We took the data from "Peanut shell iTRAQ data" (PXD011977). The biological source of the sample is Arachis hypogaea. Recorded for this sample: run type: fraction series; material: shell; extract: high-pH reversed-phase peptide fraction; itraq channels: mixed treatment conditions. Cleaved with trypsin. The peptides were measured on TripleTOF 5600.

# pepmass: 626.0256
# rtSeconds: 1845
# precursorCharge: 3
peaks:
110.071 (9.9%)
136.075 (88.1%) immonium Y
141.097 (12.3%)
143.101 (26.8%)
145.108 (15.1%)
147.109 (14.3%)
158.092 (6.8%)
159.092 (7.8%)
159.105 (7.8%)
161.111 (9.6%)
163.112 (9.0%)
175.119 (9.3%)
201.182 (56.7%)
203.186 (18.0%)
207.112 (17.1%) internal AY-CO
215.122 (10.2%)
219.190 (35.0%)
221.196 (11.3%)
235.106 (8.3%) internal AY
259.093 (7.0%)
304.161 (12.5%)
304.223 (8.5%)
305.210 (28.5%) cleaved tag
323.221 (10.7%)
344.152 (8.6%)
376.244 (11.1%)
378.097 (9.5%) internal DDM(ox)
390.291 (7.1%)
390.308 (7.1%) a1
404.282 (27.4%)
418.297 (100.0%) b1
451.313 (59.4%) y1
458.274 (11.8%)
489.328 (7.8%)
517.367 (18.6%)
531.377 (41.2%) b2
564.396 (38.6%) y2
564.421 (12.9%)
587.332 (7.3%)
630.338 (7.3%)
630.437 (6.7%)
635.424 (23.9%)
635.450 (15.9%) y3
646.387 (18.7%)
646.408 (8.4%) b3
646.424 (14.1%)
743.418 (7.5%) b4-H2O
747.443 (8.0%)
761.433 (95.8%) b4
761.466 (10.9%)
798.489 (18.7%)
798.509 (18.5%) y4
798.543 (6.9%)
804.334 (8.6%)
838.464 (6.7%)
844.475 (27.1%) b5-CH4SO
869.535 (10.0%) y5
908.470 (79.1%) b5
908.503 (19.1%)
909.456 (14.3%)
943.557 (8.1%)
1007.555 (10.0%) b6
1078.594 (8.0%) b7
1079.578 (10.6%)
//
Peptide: (itraq8)-LIDDM(ox)VAYALK(itraq8) - very strong, 99%
Formula: C71[13C]14H142N18[15N]2O24S; Precursor error: -4.6 ppm; Bond coverage: 10 of 10; Order not shown by the fragments: none